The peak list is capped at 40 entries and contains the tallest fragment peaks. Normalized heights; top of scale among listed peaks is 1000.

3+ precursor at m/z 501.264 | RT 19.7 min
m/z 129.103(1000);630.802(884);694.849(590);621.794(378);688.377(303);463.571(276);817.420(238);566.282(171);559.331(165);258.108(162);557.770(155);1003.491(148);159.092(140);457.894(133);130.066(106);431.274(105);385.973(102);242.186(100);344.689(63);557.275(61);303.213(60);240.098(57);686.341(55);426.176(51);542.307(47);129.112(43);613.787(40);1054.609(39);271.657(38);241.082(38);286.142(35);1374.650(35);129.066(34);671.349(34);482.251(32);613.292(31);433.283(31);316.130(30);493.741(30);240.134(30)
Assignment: LKEQWEEQQRK 99%
PTMs: none | Molecular formula: C65H104N20O21 | Calculated monoisotopic mass: 1500.7685 Da | Backbone bonds with an ion: 9 of 10 | Order not shown by the fragments: R10-K11
Assignments: 129.103 y1-H2O | 159.092 imm W | 240.098 internal EQ-H2O | 242.186 b2 | 258.108 internal EQ | 271.657 y4-NH3(2+) | 303.213 y2 | 316.130 internal WE | 344.689 y5(2+) | 431.274 y3 | 463.571 y10(3+) | 493.741 y7-NH3(2+) | 542.307 y4-NH3 | 557.275 y8-H2O(2+) | 557.770 y8-NH3(2+) | 559.331 y4 | 566.282 y8(2+) | 621.794 y9-H2O(2+) | 630.802 y9(2+) | 671.349 y5-NH3 | 686.341 y10-NH3(2+) | 688.377 y5 | 694.849 y10(2+) | 817.420 y6 | 1003.491 y7

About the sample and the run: Sample from Homo sapiens. Protein cleavage by trypsin. Fragmentation mode: HCD.